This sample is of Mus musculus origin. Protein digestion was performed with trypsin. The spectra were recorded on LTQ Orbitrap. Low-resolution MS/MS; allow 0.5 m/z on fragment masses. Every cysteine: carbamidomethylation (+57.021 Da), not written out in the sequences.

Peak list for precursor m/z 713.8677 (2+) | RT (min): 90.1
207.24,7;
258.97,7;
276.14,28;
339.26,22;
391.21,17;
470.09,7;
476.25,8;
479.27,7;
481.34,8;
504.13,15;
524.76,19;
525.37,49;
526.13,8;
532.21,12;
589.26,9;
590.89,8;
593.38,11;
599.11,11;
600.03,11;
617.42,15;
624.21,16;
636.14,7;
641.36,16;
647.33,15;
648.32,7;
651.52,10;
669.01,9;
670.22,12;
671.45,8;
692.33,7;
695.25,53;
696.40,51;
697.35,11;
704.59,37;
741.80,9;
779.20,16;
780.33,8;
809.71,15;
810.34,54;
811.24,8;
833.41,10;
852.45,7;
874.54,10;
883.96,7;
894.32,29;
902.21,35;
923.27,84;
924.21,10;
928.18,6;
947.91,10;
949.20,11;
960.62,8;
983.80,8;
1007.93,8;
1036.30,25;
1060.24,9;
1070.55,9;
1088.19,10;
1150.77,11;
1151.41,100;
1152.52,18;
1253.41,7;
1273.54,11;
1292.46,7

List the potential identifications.
FQDLLDAVWADK(+6.02) 99%

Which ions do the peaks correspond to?
b2-NH3 258.97; b2 276.14; y3 or y6-H2O^2 339.26; b3 391.21; a4 476.25; b4 504.13; y4 525.37; a5 589.26; b5-H2O 599.11; b5-NH3 600.03; b5 617.42; y5 624.21; y6 695.25; parent-H2O^2 704.59; y7 810.34; y7 M+1 811.24; b8 902.21; y8 923.27; y8 M+1 924.21; y9 1036.30; b9-H2O 1070.55; y10 1151.41; y10 M+1 1152.52